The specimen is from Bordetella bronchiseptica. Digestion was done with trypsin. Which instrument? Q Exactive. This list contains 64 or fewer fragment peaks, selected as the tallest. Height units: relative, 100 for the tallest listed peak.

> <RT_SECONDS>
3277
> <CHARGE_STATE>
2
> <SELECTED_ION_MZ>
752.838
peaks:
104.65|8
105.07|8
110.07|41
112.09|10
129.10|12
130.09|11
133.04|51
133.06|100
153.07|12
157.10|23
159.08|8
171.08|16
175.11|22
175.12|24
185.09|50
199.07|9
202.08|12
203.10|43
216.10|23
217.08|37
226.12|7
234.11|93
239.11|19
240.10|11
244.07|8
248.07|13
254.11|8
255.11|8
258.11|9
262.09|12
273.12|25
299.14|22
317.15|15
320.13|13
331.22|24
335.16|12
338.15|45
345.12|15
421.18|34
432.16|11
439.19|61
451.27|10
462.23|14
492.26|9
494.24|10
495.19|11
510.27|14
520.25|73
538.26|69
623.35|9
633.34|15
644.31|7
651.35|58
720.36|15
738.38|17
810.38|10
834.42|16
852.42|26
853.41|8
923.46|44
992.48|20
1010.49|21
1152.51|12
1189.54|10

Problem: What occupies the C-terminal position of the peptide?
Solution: Asparagine, i.e. N.

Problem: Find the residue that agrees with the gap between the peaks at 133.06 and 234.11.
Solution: With a residue mass of 101.05, threonine (T) matches the gap of 101.05.

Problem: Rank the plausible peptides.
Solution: AEHTVISNASC[Carbamidomethyl]TTN - almost certain

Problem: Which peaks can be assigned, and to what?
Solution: 110.07 (imm(H)), 133.04 (imm(C(cam))), 133.06 (y1), 159.08 (internal AS), 185.09 (internal TT-H2O), 202.08 (internal SN), 203.10 (internal TT), 216.10 (y2-H2O), 217.08 (y2-NH3), 234.11 (y2), 239.11 (internal HT), 244.07 (internal C[Carbamidomethyl]T-H2O), 248.07 (internal SC[Carbamidomethyl]), 255.11 (internal SNA-H2O), 262.09 (internal C[Carbamidomethyl]T), 273.12 (internal SNA), 317.15 (y3-H2O), 320.13 (b3-H2O), 335.16 (y3), 338.15 (b3), 421.18 (b4-H2O), 439.19 (b4), 451.27 (internal HTVI), 462.23 (b9²⁺), 495.19 (y4), 510.27 (a5), 520.25 (b5-H2O), 538.26 (b5), 623.35 (a6), 633.34 (b6-H2O), 651.35 (b6), 720.36 (b7-H2O), 738.38 (b7), 852.42 (b8), 923.46 (b9), 992.48 (b10-H2O), 1010.49 (b10), 1152.51 (b11-H2O)

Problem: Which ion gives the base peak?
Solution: m/z 133.06: y1, the last residue (N), charge 1+.

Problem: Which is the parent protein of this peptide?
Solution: Glyceraldehyde-3-phosphate dehydrogenase (gap, A0ABR4R983), residues 145 to 158.

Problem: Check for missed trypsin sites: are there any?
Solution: The peptide contains none.